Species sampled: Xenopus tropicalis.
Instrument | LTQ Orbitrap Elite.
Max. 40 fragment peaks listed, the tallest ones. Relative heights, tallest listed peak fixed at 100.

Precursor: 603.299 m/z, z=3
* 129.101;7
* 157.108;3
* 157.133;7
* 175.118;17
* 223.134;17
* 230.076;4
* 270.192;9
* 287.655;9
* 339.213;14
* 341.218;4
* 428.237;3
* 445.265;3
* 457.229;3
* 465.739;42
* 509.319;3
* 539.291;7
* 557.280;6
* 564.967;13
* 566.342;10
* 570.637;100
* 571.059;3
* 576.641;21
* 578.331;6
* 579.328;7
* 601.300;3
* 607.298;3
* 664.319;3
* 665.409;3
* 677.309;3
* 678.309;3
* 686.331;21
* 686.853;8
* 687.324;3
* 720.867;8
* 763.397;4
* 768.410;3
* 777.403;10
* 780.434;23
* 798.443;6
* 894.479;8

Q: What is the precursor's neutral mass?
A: Mass (neutral) 1806.875 Da, computed as (m/z − 1.00728) × 3.

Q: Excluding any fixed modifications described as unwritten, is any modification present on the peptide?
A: Yes, this peptide carries phosphorylation on S3.

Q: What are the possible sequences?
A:
  RLS[+79.9663]GIGVDNIEENRR (secure, 99%)

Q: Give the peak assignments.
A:
175.118 y1
445.265 y3
223.134 y3²⁺
287.655 y4²⁺
465.739 y7²⁺
601.300 y10²⁺
270.192 b2
607.298 b5
664.319 b6
763.397 b7
157.108 y1-H2O
428.237 y3-NH3
557.280 y4-NH3
457.229 y7-NH3²⁺
720.867 y13-H3PO4²⁺
777.403 y14-H3PO4²⁺
339.213 b3-H3PO4
509.319 b5-H3PO4
566.342 b6-H3PO4
665.409 b7-H3PO4
780.434 b8-H3PO4
894.479 b9-H3PO4
768.410 b14-H3PO4²⁺
570.637 p-H3PO4³⁺
230.076 internal DN